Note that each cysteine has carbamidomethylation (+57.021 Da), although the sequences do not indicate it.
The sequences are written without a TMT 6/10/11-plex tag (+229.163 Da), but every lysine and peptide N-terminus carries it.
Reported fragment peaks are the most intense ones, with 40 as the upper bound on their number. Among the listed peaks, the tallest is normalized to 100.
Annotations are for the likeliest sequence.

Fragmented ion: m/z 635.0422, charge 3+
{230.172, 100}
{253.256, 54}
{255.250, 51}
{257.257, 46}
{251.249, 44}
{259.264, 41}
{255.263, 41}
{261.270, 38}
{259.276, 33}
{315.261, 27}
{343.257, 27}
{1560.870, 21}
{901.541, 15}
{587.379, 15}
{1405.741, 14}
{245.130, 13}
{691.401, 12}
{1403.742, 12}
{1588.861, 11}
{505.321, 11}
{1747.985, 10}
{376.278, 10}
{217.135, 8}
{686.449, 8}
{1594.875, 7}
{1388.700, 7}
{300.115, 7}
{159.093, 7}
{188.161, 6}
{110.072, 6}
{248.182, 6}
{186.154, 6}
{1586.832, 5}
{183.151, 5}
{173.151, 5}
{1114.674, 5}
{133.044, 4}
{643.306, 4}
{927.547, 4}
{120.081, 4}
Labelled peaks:
ion	m/z
y1	376.28
y2	505.32
y3	691.40
y5	901.54
y10	1560.87
b1	343.26
b3	587.38
b4	686.45
a1	315.26
immonium F	120.08
immonium C(cam)	133.04
immonium W	159.09
whole tag	230.17
Peptide call: LPFVCRPLWEK
Certainty: confident
Runners-up: n/a
Modified residues: only the fixed ones | Error: +4.8 ppm | Cleavages seen: 7 of 10 | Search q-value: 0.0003 | Neutral mass: 1902.105 Da | Stretches of unproven order: P2-F3, C5-R6, P7-L8

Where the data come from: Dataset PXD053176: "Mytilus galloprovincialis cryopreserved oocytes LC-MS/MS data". Sampled organism(s): Mytilus galloprovincialis. Sample details: material: oocytes; multiplexed conditions: seawater control, DMSO 1.5 M, ethylene glycol 1.5 M, each cryoprotectant with flash freezing or monitored slow freezing; fraction: 8. Peptides were produced with trypsin as the protease. Measured on LTQ Orbitrap Elite.